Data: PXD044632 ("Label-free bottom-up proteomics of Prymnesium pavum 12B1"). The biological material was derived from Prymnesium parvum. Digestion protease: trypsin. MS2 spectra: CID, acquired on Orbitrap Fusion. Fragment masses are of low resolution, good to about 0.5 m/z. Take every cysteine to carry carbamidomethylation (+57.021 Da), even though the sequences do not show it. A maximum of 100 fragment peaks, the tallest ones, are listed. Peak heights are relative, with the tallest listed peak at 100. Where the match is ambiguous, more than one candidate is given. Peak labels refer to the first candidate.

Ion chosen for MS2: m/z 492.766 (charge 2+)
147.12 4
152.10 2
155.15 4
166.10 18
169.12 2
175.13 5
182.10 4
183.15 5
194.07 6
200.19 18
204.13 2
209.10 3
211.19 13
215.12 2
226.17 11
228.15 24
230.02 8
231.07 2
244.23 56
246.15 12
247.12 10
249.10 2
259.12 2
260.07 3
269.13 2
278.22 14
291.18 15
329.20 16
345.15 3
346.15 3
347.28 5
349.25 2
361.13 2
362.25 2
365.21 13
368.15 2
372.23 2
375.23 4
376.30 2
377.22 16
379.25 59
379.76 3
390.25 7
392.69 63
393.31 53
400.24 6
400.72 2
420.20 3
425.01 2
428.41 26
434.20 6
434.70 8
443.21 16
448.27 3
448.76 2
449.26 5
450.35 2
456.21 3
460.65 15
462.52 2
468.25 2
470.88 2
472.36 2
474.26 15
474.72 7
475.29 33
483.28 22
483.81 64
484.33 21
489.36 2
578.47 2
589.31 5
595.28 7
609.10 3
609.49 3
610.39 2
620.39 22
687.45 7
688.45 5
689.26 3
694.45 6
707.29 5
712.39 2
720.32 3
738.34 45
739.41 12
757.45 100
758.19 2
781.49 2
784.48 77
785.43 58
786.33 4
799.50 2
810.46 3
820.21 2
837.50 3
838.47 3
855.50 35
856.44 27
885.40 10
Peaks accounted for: y1 at 147.12, a2 at 200.19, y2 at 204.13, b2-17 at 211.19, b2 at 228.15, y3 at 291.18, b3-18 at 347.28, b3 at 365.21, y7(2+) at 379.25, y4 at 390.25, y8(2+) at 443.21, y5-17 at 472.36, p-18(2+) at 483.81, b5 at 595.28, y6 at 620.39, b6 at 694.45, y7 at 757.45, b8 at 838.47, y8 at 885.40
Proposed peptide: VQHMVVSGK
Chance of being right: 99%
Explained intensity: 32% | Cleavages seen: 7 of 8 | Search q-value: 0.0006 | From protein: Guanine nucleotide-binding protein subunit beta-like protein (AB1Y20_014234, A0AB34ID48) | Position in protein: 246-254 | Taxon: Prymnesium parvum | Measured neutral mass: 983.517 Da | Residues whose order the peaks leave open: M4-V5